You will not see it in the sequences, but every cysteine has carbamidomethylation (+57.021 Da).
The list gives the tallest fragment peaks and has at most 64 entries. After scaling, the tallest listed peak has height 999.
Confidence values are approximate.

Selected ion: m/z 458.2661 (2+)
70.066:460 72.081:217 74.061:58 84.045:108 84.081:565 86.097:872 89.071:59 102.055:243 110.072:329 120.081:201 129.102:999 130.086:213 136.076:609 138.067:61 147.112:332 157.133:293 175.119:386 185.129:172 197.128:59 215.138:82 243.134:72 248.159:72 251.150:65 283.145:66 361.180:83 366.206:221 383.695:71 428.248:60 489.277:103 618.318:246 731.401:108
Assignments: y1 at 175.119 | y3 at 361.180 | y4 at 489.277 | y5 at 618.318 | y6 at 731.401 | y6++ at 366.206 | b2 at 185.129 | a2 at 157.133 | int. IEKG at 428.248 | immonium E-H2O at 84.045 | immonium K-NH3 at 84.081 | immonium L/I at 86.097 | immonium E at 102.055
Peptide: ALIEKGER
Chance of being right: 0.99
Mods: none; Chemical formula: C39H70N12O13; Theoretical neutral mass: 914.5185 Da; Explained intensity: 46%; Bond coverage: 5 of 7; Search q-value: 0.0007; From protein: Myb-binding protein 1A (100119447, A0A7M7G421); Protein positions: 856-863; Protein's organism: Nasonia vitripennis; Residues the ladder does not order: A1-L2, G6-E7

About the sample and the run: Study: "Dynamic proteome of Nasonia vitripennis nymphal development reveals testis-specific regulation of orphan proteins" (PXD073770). Biological source: Nasonia vitripennis. The protease here was trypsin. Run on Q Exactive HF.